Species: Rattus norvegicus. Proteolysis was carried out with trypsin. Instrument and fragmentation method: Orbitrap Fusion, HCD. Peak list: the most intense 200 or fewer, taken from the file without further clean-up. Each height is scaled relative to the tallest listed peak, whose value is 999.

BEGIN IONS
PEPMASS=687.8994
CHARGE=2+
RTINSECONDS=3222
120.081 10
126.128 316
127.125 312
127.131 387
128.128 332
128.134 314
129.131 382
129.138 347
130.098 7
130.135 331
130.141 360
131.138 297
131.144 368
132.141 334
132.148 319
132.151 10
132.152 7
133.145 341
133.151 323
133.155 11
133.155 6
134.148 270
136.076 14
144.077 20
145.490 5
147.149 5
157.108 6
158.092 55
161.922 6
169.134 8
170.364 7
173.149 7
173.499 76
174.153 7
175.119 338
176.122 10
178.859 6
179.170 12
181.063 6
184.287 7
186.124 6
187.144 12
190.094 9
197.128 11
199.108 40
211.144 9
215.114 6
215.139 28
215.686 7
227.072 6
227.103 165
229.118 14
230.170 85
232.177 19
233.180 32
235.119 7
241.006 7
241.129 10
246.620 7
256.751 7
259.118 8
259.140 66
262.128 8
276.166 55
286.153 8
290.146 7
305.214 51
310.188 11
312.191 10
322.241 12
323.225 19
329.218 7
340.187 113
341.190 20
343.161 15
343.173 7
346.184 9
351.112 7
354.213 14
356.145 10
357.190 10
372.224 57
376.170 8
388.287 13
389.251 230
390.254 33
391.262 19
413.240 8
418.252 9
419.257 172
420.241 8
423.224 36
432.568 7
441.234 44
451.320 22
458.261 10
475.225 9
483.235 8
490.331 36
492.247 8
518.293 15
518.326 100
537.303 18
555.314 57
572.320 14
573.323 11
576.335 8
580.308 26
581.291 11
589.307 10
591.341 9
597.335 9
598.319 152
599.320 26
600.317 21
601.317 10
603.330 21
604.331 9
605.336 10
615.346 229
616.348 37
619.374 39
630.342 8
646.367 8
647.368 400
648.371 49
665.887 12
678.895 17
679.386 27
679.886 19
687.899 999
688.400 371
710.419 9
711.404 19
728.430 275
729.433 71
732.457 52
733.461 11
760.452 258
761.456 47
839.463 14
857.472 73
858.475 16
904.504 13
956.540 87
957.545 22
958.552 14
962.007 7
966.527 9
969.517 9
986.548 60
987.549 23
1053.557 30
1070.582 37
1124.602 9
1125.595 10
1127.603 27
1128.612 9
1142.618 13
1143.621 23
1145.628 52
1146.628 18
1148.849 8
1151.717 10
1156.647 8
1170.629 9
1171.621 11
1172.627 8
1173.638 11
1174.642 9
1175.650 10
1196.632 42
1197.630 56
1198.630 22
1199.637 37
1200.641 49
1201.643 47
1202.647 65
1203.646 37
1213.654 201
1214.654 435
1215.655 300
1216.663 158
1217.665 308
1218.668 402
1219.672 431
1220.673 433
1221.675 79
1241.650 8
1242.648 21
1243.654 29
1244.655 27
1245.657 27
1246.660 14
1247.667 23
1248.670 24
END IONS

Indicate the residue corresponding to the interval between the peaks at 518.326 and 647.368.
gap=129.042; residue=glutamate (E); residue mass=129.043

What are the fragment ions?
126.128,tag reporter
127.125,tag reporter
127.131,tag reporter
128.128,tag reporter
128.134,tag reporter
129.131,tag reporter
129.138,tag reporter
130.135,tag reporter
130.141,tag reporter
131.138,tag reporter
131.144,tag reporter
132.141,tag reporter
132.148,tag reporter
132.151,tag reporter
132.152,tag reporter
133.145,tag reporter
133.151,tag reporter
133.155,tag reporter
133.155,tag reporter
134.148,tag reporter
157.108,y1-H2O
158.092,y1-NH3
175.119,y1
176.122,y1 M+1
187.144,int. LT-CO
197.128,int. LT-H2O
199.108,int. PE-CO
211.144,int. IP
215.139,int. LT
227.103,int. PE
229.118,int. VE
259.140,y2-NH3
276.166,y2
305.214,cleaved tag
340.187,int. EIP
341.190,int. EIP M+1
372.224,y3-NH3
389.251,y3
390.254,y3 M+1
391.262,a1
419.257,b1
441.234,int. PELT
490.331,a2
518.293,y4
518.326,b2
597.335,y5-H2O
598.319,y5-NH3
599.320,y5-NH3 M+1
615.346,y5
616.348,y5 M+1
619.374,a3
630.342,b3-NH3
647.368,b3
648.371,b3 M+1
678.895,precursor-H2O++
679.386,precursor-NH3++
679.886,precursor-NH3++ M+1
687.899,precursor++
688.400,precursor++ M+1
710.419,y6-H2O
711.404,y6-NH3
728.430,y6
729.433,y6 M+1
732.457,a4
733.461,a4 M+1
760.452,b4
761.456,b4 M+1
839.463,y7-H2O
857.472,y7
858.475,y7 M+1
956.540,y8
957.545,y8 M+1
958.552,a6
969.517,b6-NH3
986.548,b6
987.549,b6 M+1

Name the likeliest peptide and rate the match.
[TMTpro]-NVEIPELTR
Match confidence: 99%
Alternative assignments: none found

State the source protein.
MMS19 nucleotide excision repair protein (Mms19, M0R6T4), residues 729 to 737.

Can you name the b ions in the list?
b1, b2, b3, b4 and b6.

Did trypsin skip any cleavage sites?
No missed sites.